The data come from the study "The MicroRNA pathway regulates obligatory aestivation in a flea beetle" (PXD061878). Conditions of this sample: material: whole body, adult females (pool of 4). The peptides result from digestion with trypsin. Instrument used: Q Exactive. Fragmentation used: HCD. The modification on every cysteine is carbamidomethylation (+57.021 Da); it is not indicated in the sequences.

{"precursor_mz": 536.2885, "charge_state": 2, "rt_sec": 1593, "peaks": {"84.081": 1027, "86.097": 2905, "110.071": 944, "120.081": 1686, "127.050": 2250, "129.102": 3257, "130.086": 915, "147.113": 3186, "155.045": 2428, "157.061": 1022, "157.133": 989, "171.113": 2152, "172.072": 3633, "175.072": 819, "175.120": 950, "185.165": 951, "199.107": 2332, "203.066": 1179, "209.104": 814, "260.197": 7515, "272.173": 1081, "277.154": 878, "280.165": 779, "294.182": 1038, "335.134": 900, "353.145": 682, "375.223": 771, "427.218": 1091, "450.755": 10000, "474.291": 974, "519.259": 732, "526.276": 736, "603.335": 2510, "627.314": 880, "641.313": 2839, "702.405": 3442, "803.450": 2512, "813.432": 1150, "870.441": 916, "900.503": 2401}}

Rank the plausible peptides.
{"GNPTVEVDIK": "very strong, 99%"}

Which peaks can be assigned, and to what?
K-NH3 immonium 84.081, L/I immonium 86.097, y1-H2O 129.102, y1-NH3 130.086, y1 147.113, b2-NH3 155.045, internal PT-CO 171.113, b2 172.072, internal PT 199.107, y2 260.197, b4-NH3 353.145, y3 375.223, internal PTVE 427.218, y8++ 450.755, y4 474.291, y5 603.335, internal PTVEVD 641.313, y6 702.405, y7 803.450, y8 900.503

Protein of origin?
Enolase (PSYICH_LOCUS1962, A0A9P0CL10), residues 27 to 36.

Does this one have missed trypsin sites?
No missed sites.

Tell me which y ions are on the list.
y1, y2, y3, y4, y5, y6, y7 and y8.

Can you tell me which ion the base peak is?
Peak m/z 450.755 -> y8++: the last 8 residues (PTVEVDIK), charge 2+.